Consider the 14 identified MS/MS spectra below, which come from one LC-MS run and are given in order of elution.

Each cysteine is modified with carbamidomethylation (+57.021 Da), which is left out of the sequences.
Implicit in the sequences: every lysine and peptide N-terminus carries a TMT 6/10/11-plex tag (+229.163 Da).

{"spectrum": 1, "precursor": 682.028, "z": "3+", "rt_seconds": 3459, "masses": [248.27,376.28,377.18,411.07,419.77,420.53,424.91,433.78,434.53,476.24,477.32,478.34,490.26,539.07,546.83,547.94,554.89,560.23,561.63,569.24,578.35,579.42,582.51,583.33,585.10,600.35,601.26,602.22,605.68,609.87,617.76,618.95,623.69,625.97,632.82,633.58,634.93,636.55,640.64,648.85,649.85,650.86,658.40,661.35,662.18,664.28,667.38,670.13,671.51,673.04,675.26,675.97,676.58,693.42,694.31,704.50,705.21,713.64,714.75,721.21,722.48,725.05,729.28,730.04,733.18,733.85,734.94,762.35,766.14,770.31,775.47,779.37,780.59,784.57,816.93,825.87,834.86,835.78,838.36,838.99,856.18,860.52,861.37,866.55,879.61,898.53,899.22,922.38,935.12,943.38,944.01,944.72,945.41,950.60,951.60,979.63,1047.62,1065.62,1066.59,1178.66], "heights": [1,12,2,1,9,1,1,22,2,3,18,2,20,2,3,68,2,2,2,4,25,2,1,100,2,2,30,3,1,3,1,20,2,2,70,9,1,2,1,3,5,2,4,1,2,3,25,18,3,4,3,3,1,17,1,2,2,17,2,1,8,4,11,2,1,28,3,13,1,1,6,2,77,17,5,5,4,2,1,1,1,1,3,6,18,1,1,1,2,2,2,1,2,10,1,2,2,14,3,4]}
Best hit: QQDQHLDAVSDTTK
Confidence in the match: almost certain
Fragment matches: {"y1": 376.28, "y2": 477.32, "y3": 578.35, "y4": 693.42, "y5": 780.59, "y6": 879.61, "y7": 950.60, "y8": 1065.62, "y9": 1178.66, "y10++": 658.40, "y11++": 722.48, "b3": 601.26, "b4": 729.28, "b5": 866.55, "b5++": 433.78, "b6++": 490.26, "b7++": 547.94, "b8++": 583.33, "b9++": 632.82, "b11++": 733.85, "b12++": 784.57, "y5-H2O": 762.35, "y8-H2O": 1047.62, "y11-H2O++": 713.64, "b10-H2O++": 667.38, "b11-H2O++": 725.05, "b12-H2O++": 775.47, "b13-H2O++": 825.87, "y1 M+1": 377.18, "y2 M+1": 478.34, "y3 M+1": 579.42, "b3 M+1": 602.22, "y4 M+1": 694.31, "y7 M+1": 951.60, "y8 M+1": 1066.59}

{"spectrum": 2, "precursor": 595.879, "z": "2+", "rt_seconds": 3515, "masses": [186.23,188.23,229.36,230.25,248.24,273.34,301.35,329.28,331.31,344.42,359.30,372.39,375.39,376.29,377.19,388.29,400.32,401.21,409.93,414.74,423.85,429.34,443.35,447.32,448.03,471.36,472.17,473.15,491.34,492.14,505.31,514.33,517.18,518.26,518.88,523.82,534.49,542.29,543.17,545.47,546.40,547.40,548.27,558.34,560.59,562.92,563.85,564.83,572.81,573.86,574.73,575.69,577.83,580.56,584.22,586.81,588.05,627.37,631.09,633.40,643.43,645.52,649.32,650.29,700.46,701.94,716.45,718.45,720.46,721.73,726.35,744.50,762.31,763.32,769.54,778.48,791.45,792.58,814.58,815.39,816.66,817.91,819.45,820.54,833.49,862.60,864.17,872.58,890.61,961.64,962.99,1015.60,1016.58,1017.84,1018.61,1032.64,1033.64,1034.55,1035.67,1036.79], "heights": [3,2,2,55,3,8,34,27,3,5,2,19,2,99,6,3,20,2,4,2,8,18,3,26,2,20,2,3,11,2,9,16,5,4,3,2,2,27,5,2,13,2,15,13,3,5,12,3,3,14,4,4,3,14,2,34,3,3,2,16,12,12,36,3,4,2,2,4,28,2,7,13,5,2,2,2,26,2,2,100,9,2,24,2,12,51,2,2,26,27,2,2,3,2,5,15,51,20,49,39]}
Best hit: VAASSVAK
Confidence in the match: almost certain
Fragment matches: {"y1": 376.29, "y2": 447.32, "y3": 546.40, "y4": 633.40, "y5": 720.46, "y6": 791.45, "y7": 862.60, "b1": 329.28, "b2": 400.32, "b3": 471.36, "b4": 558.34, "b5": 645.52, "b6": 744.50, "b7": 815.39, "y1-NH3": 359.30, "y2-H2O": 429.34, "b5-H2O": 627.37, "b6-H2O": 726.35, "a1": 301.35, "a2": 372.39, "a3": 443.35, "a6": 716.45, "precursor-H2O++": 586.81, "y1 M+1": 377.19, "b2 M+1": 401.21, "b3 M+1": 472.17, "y3 M+1": 547.40, "y6 M+1": 792.58}

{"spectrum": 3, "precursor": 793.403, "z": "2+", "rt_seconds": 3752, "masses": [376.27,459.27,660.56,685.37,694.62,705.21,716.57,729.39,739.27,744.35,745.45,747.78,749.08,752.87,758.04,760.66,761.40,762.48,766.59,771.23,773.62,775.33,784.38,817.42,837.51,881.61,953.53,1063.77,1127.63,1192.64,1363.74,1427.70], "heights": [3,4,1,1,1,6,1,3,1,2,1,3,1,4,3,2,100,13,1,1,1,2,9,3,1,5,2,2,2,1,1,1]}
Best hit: NDMDTM[Oxidation]ASVK
Confidence in the match: highly likely
Fragment matches: {"y1": 376.27, "y6": 881.61, "y8": 1127.63, "b2": 459.27, "b4": 705.21, "precursor-H2O++": 784.38}

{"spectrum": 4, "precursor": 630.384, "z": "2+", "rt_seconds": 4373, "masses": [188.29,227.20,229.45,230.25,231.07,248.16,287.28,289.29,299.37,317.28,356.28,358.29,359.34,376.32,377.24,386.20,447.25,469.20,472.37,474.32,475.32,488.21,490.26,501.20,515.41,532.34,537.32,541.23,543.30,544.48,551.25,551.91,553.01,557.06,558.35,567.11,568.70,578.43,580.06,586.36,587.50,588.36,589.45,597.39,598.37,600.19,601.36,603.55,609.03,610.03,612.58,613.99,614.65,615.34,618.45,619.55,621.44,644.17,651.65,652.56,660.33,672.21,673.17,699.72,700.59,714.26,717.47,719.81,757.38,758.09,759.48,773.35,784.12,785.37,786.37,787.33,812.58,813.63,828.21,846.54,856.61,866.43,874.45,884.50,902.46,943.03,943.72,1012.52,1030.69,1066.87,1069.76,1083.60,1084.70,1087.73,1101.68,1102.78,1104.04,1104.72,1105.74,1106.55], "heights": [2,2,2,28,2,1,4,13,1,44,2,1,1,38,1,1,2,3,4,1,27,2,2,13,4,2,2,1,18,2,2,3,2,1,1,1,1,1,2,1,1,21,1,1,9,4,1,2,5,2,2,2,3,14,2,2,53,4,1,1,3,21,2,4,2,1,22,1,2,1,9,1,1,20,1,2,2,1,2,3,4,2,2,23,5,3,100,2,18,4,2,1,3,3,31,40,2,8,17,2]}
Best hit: SPEEIVK
Confidence in the match: almost certain
Fragment matches: {"y1": 376.32, "y2": 475.32, "y3": 588.36, "y4": 717.47, "y5": 846.54, "y6": 943.72, "y6++": 472.37, "b1": 317.28, "b3": 543.30, "b4": 672.21, "b5": 785.37, "b6": 884.50, "a1": 289.29, "a3": 515.41, "a5": 757.38, "precursor-H2O++": 621.44, "y1 M+1": 377.24, "b3 M+1": 544.48, "y3 M+1": 589.45, "b4 M+1": 673.17, "b5 M+1": 786.37}

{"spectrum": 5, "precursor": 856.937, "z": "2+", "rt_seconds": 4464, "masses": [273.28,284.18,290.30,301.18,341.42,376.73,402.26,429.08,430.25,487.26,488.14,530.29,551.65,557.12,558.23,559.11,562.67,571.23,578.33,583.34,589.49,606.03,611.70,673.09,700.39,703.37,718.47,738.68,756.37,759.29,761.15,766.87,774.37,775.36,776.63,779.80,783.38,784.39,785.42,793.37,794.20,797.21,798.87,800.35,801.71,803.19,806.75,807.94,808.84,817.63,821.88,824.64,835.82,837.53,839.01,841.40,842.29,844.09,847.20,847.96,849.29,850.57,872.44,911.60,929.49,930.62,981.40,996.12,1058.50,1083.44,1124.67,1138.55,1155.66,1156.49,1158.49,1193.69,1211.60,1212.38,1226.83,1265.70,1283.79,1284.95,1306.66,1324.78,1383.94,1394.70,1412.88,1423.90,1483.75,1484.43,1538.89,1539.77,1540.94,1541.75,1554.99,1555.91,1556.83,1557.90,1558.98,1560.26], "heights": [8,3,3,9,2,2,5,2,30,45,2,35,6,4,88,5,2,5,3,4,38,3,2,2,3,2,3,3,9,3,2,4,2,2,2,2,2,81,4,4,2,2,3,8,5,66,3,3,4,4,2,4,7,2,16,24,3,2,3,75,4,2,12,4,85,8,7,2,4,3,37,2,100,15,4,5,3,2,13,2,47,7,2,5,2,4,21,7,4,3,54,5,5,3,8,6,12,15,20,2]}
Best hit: AEGAPEGPGESLVDR
Confidence in the match: almost certain
Fragment matches: {"y2": 290.30, "y5": 589.49, "y6": 718.47, "y8": 872.44, "y9": 929.49, "y10": 1058.50, "y11": 1155.66, "y12": 1226.83, "y13": 1283.79, "y14": 1412.88, "b1": 301.18, "b2": 430.25, "b3": 487.26, "b4": 558.23, "b6": 784.39, "b7": 841.40, "b10": 1124.67, "b11": 1211.60, "b12": 1324.78, "b13": 1423.90, "b14": 1538.89, "y6-H2O": 700.39, "y9-H2O": 911.60, "y11-NH3": 1138.55, "y13-H2O": 1265.70, "y14-H2O": 1394.70, "b11-H2O": 1193.69, "b12-H2O": 1306.66, "a1": 273.28, "a2": 402.26, "a6": 756.37, "precursor-H2O++": 847.96, "b3 M+1": 488.14, "b4 M+1": 559.11, "b6 M+1": 785.42, "b7 M+1": 842.29, "y9 M+1": 930.62, "y11 M+1": 1156.49, "y13 M+1": 1284.95, "b14 M+1": 1539.77}

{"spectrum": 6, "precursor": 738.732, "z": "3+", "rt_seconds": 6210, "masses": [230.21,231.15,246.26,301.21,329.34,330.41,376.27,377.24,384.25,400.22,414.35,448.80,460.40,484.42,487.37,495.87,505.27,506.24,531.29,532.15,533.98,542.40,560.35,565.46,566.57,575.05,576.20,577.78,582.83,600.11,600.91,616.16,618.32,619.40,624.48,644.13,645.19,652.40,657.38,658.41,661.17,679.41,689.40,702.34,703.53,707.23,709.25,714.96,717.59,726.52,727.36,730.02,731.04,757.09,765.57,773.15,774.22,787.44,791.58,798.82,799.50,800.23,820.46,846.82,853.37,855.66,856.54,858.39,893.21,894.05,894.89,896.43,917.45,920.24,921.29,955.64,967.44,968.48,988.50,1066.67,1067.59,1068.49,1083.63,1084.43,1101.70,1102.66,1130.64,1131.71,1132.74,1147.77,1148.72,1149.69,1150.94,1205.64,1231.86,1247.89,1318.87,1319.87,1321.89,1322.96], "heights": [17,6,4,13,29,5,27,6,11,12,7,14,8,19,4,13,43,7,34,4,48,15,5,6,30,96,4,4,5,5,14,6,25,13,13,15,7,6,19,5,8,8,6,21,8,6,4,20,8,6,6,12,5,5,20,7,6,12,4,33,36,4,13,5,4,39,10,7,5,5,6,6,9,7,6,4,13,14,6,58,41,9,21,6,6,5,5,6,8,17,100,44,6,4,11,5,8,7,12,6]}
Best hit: ENNDPPAVPSAQFIEK
Confidence in the match: almost certain
Fragment matches: {"y1": 376.27, "y2": 505.27, "y3": 618.32, "y4": 765.57, "y8": 1148.72, "y8++": 575.05, "y9": 1247.89, "y9++": 624.48, "y10": 1318.87, "y12++": 757.09, "b4": 702.34, "b5": 799.50, "b6": 896.43, "b6++": 448.80, "b7": 967.44, "b7++": 484.42, "b8": 1066.67, "b8++": 533.98, "b11": 1321.89, "b11++": 661.17, "b13++": 798.82, "b14++": 855.66, "y2-H2O": 487.37, "y1 M+1": 377.24, "y2 M+1": 506.24, "y3 M+1": 619.40, "b4 M+1": 703.53, "b8 M+1": 1067.59, "y8 M+1": 1149.69, "y10 M+1": 1319.87, "b11 M+1": 1322.96}

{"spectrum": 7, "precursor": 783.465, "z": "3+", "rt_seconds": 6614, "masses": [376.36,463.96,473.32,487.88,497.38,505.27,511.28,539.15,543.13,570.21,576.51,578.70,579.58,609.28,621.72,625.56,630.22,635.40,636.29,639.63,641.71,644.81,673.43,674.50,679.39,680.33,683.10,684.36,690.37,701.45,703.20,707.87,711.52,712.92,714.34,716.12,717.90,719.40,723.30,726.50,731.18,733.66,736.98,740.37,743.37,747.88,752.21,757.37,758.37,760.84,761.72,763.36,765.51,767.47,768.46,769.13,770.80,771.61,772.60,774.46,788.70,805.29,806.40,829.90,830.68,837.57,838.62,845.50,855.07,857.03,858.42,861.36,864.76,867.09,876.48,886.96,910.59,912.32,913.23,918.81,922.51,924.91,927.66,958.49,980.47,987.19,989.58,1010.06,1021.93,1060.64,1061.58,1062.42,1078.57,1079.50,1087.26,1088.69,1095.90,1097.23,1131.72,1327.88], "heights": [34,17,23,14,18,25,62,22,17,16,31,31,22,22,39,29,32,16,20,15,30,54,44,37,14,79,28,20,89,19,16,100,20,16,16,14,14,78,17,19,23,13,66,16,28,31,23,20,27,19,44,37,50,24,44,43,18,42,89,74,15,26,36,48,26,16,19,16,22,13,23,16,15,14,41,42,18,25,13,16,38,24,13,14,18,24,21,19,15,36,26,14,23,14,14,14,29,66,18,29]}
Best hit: SFSLKPVAAIADNAEK
Confidence in the match: almost certain
Fragment matches: {"y1": 376.36, "y2": 505.27, "y3": 576.51, "y4": 690.37, "y5": 805.29, "y6": 876.48, "y7": 989.58, "y8": 1060.64, "y9": 1131.72, "y11": 1327.88, "b5++": 511.28, "b8++": 644.81, "b9++": 680.33, "b10++": 736.98, "b11++": 772.60, "b12++": 829.90, "b13++": 886.96, "b14++": 922.51, "b15++": 987.19, "y6-H2O": 858.42, "y8 M+1": 1061.58}

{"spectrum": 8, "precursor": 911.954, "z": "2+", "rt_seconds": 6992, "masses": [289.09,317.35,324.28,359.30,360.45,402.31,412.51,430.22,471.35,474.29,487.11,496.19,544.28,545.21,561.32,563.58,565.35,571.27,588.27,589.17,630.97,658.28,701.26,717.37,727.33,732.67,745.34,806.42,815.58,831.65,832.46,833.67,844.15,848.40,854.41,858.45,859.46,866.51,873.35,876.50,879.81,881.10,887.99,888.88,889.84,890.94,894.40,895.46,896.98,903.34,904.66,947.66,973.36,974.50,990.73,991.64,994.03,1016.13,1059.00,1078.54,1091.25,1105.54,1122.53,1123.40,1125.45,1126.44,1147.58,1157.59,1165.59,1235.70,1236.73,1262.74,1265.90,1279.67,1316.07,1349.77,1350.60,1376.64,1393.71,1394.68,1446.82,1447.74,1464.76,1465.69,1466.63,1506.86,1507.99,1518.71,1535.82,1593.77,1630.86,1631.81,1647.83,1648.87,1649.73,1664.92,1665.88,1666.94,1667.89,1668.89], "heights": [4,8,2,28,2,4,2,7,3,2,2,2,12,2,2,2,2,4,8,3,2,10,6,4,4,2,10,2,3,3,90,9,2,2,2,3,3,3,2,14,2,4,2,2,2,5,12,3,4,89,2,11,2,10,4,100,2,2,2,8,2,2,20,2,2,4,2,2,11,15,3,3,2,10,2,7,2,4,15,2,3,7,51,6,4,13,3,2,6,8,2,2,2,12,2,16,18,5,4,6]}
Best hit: SLNNSMDMINDALR
Confidence in the match: almost certain
Fragment matches: {"y3": 359.30, "y4": 474.29, "y5": 588.27, "y7": 832.46, "y8": 947.66, "y9": 1078.54, "y10": 1165.59, "y11": 1279.67, "y12": 1393.71, "y13": 1506.86, "b1": 317.35, "b2": 430.22, "b3": 544.28, "b4": 658.28, "b5": 745.34, "b6": 876.50, "b7": 991.64, "b8": 1122.53, "b9": 1235.70, "b10": 1349.77, "b11": 1464.76, "b12": 1535.82, "b13": 1648.87, "y5-NH3": 571.27, "y10-H2O": 1147.58, "y12-NH3": 1376.64, "b6-H2O": 858.45, "b6-NH3": 859.46, "b7-NH3": 974.50, "b8-NH3": 1105.54, "b11-H2O": 1446.82, "b11-NH3": 1447.74, "b12-NH3": 1518.71, "b13-H2O": 1630.86, "b13-NH3": 1631.81, "a2": 402.31, "a5": 717.37, "precursor-H2O++": 903.34, "y3 M+1": 360.45, "b3 M+1": 545.21, "y5 M+1": 589.17, "b8 M+1": 1123.40, "b9 M+1": 1236.73, "b10 M+1": 1350.60, "y12 M+1": 1394.68, "b11 M+1": 1465.69, "y13 M+1": 1507.99, "b13 M+1": 1649.73}

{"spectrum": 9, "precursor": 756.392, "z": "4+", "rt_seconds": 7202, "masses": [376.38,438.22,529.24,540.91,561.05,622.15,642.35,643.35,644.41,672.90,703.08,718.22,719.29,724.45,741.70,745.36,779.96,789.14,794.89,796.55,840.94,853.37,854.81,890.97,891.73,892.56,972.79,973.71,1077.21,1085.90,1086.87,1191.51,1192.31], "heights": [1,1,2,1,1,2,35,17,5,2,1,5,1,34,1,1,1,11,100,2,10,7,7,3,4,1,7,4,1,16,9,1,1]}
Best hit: APMIPNPEYTPDDKLYLQDGMR
Confidence in the match: highly likely
Fragment matches: {"y13++": 890.97, "y14++": 972.79, "y16++": 1085.90, "y16+++": 724.45, "y18+++": 794.89, "b3": 529.24, "b4": 642.35, "b6": 853.37, "b4 M+1": 643.35}

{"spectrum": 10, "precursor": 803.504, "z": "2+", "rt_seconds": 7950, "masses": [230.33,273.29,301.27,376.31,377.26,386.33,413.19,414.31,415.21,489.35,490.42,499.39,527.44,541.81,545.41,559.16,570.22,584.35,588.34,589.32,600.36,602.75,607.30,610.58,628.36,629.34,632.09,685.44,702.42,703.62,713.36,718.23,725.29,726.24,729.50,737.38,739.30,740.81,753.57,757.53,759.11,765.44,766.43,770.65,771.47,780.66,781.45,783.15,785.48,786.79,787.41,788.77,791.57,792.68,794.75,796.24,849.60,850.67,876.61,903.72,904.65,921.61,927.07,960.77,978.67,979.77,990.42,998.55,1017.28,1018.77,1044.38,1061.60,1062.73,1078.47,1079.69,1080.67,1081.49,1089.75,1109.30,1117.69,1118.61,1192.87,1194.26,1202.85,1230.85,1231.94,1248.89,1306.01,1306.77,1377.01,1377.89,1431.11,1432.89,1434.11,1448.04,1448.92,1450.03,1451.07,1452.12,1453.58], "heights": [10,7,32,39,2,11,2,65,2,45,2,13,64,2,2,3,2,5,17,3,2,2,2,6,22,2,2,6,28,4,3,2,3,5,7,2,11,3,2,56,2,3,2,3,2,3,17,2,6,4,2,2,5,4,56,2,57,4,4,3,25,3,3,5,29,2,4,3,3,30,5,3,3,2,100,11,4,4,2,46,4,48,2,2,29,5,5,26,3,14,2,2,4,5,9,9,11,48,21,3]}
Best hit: ALITEFNVLK
Confidence in the match: almost certain
Fragment matches: {"y1": 376.31, "y2": 489.35, "y3": 588.34, "y4": 702.42, "y5": 849.60, "y6": 978.67, "y7": 1079.69, "y8": 1192.87, "y9": 1306.01, "b1": 301.27, "b2": 414.31, "b3": 527.44, "b4": 628.36, "b5": 757.53, "b6": 904.65, "b7": 1018.77, "b8": 1117.69, "b9": 1230.85, "y4-NH3": 685.44, "y7-H2O": 1061.60, "b4-H2O": 610.58, "a1": 273.29, "a2": 386.33, "a3": 499.39, "a5": 729.50, "a6": 876.61, "a8": 1089.75, "precursor-H2O++": 794.75, "y1 M+1": 377.26, "b2 M+1": 415.21, "y2 M+1": 490.42, "y3 M+1": 589.32, "b4 M+1": 629.34, "y4 M+1": 703.62, "y5 M+1": 850.67, "y6 M+1": 979.77, "y7 M+1": 1080.67, "b8 M+1": 1118.61, "b9 M+1": 1231.94}

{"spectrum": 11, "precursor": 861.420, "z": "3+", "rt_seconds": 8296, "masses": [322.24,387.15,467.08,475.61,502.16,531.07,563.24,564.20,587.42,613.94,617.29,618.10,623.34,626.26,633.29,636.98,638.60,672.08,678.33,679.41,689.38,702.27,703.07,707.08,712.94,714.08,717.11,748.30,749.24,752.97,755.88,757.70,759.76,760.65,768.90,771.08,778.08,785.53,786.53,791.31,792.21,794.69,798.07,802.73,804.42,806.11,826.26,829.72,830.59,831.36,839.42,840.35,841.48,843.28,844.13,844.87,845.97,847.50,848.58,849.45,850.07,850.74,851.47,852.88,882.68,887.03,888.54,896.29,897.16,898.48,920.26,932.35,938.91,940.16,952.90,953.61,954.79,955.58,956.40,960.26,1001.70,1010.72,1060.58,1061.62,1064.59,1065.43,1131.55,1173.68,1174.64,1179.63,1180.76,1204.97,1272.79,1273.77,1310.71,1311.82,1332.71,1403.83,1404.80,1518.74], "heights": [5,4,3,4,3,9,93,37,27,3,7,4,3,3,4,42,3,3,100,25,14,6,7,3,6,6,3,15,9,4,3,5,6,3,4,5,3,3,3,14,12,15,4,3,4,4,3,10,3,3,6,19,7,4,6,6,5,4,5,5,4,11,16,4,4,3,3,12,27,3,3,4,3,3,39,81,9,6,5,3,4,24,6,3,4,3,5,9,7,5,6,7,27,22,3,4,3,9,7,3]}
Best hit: AESTADQQLVMDCLIDPGSFR
Confidence in the match: almost certain
Fragment matches: {"y2": 322.24, "y5": 563.24, "y6": 678.33, "y7": 791.31, "y9": 1064.59, "y10": 1179.63, "y11": 1310.71, "b5": 689.38, "b6": 804.42, "b7": 932.35, "b8": 1060.58, "b8++": 531.07, "b9": 1173.68, "b9++": 587.42, "b10": 1272.79, "b10++": 636.98, "b11": 1403.83, "b12": 1518.74, "b13++": 840.35, "b14++": 896.29, "b15++": 952.90, "b16++": 1010.72, "y5 M+1": 564.20, "y6 M+1": 679.41, "b8 M+1": 1061.62, "y9 M+1": 1065.43, "b9 M+1": 1174.64, "b10 M+1": 1273.77, "b11 M+1": 1404.80}

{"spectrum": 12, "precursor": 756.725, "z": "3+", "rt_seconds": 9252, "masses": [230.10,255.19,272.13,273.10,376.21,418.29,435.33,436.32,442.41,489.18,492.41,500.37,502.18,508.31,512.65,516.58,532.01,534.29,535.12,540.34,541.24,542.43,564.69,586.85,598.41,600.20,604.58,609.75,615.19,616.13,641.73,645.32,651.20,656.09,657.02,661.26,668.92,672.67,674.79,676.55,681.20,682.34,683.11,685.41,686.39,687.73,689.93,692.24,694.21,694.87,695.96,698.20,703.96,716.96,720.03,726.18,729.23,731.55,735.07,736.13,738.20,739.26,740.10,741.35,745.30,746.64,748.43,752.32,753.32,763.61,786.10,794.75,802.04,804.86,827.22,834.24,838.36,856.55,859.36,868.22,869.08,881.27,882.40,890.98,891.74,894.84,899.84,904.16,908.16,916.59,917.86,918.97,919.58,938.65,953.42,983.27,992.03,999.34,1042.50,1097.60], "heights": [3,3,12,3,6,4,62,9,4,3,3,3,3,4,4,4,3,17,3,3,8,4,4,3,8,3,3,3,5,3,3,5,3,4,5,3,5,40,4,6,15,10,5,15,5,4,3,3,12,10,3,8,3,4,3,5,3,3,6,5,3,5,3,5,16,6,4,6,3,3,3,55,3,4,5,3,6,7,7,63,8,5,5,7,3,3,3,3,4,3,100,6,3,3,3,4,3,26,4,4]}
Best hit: LVVMPSWEDTEAFVYPR
Confidence in the match: almost certain
Fragment matches: {"y2": 272.13, "y3": 435.33, "y4": 534.29, "y5": 681.20, "y6": 752.32, "y9": 1097.60, "b2": 442.41, "b4": 672.67, "b6": 856.55, "b7": 1042.50, "b10++": 694.21, "b12++": 794.75, "b13++": 868.22, "b14++": 917.86, "b15++": 999.34, "b10-H2O++": 685.41, "y3 M+1": 436.32, "y4 M+1": 535.12, "y6 M+1": 753.32}

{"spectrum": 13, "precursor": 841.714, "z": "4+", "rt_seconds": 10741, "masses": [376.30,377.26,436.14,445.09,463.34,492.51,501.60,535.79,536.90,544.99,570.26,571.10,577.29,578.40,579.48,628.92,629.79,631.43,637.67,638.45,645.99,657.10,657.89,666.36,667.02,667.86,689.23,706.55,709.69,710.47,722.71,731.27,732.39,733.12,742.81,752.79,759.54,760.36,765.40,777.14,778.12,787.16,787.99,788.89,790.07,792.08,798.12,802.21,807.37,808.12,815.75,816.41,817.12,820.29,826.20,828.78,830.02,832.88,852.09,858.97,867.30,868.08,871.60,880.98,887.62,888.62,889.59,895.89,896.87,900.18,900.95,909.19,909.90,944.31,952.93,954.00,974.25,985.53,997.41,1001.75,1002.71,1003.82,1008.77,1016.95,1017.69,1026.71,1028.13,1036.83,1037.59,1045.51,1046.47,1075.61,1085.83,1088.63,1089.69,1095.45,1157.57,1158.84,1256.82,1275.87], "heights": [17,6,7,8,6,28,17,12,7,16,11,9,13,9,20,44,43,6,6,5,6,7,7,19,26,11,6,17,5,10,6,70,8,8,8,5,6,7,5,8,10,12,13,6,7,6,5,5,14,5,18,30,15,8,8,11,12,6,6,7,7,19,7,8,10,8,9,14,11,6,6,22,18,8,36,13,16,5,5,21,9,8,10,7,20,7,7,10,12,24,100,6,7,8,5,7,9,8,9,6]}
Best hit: TLTELTLSSVGSEDAGIFPLAAAIAENSK
Confidence in the match: almost certain
Fragment matches: {"y1": 376.30, "y2": 463.34, "y3": 577.29, "y4": 706.55, "y12++": 731.27, "y14++": 816.41, "y16++": 909.19, "y19++": 1045.51, "b7": 1001.75, "b8": 1088.63, "b16++": 895.89, "b17++": 952.93, "b10-H2O": 1256.82, "y1 M+1": 377.26, "b7 M+1": 1002.71, "b8 M+1": 1089.69}

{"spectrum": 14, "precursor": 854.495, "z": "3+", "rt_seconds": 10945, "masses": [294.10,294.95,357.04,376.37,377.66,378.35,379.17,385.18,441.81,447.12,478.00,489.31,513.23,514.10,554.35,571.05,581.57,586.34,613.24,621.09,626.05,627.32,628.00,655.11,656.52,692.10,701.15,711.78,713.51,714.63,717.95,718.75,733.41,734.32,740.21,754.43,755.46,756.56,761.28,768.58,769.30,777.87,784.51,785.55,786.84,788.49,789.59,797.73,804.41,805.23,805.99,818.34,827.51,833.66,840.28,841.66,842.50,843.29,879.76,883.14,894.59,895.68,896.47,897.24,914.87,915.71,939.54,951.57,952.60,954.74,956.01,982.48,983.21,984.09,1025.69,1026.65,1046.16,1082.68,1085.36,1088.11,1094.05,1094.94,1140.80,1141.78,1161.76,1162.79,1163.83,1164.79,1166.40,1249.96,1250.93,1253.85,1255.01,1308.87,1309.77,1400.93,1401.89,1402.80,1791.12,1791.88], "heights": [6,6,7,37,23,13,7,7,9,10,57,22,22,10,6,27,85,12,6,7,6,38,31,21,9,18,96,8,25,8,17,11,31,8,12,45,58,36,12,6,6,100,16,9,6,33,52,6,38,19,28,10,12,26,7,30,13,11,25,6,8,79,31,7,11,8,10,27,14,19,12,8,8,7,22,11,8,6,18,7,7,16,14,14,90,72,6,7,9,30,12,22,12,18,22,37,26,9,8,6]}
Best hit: VLTAVAGLADLM[Oxidation]PLFADELK
Confidence in the match: almost certain
Fragment matches: {"y1": 376.37, "y2": 489.31, "y4": 733.41, "y6": 951.57, "y8": 1161.76, "y8++": 581.57, "y9": 1308.87, "y9++": 655.11, "y10++": 711.78, "y11++": 769.30, "b5": 713.51, "b6": 784.51, "b7": 841.66, "b8": 954.74, "b8++": 478.00, "b9": 1025.69, "b10": 1140.80, "b10++": 571.05, "b11": 1253.85, "b11++": 627.32, "b12": 1400.93, "b12++": 701.15, "b14++": 805.99, "b15++": 879.76, "b12-H2O++": 692.10, "y12++ or y5": 804.41, "b5 M+1": 714.63, "y4 M+1": 734.32, "b6 M+1": 785.55, "b7 M+1": 842.50, "y6 M+1": 952.60, "b9 M+1": 1026.65, "y8 M+1": 1162.79, "b11 M+1": 1255.01, "b12 M+1": 1401.89}

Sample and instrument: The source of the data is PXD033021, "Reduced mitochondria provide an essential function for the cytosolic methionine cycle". In terms of species, the sample is from Paratrimastix pyriformis. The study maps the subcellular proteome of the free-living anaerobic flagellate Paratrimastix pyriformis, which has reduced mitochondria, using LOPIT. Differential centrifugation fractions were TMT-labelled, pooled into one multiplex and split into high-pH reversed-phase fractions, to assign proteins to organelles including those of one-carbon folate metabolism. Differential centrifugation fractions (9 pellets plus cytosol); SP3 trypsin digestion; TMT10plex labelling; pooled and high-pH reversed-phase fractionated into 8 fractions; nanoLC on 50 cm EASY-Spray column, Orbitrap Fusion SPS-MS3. Protein cleavage by trypsin. The fragmentation method was CID, and the measurements were made on Orbitrap Fusion. Fragments were measured at unit resolution, so match them within 0.5 m/z.